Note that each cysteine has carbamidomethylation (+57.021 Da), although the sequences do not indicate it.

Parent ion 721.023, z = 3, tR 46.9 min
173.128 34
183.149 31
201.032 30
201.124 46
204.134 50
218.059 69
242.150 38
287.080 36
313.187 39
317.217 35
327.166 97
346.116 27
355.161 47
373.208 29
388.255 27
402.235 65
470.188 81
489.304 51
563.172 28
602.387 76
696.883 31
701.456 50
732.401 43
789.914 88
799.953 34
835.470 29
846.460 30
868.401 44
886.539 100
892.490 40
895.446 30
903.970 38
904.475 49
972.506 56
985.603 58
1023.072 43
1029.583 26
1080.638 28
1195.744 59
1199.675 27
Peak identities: 204.134 is y2 | 218.059 is b2 | 242.150 is int. ALG | 317.217 is y3 | 346.116 is int. CNA | 388.255 is y4 | 489.304 is y5 | 563.172 is b5 | 602.387 is y6 | 701.456 is y7 | 799.953 is y15²⁺ | 835.470 is y16²⁺ | 886.539 is y9 | 892.490 is y17²⁺ | 972.506 is y18²⁺ | 985.603 is y10 | 1195.744 is y12
Possible identities:
1. GCCNACDKPIVGQVITALGK: 0.99
Elemental formula: C89H153N27O29S3
Intensity explained: 45%
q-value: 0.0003
Protein match: LIM zinc-binding domain-containing protein (PSYICH_LOCUS10856, A0A9P0GD05)
Residues: 20-39
Protein's organism: Psylliodes chrysocephalus
Measured neutral mass: 2160.047 Da
Residues whose order the peaks leave open: G1-C2, C6-K8, P9-I10, G12-Q13, G19-K20

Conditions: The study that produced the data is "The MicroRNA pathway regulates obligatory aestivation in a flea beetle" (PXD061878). The sample derives from Psylliodes chrysocephalus. Conditions of this sample: material: whole body, adult females (pool of 4). The proteins were cleaved with trypsin. Fragmentation was carried out by HCD, with Q Exactive as the instrument.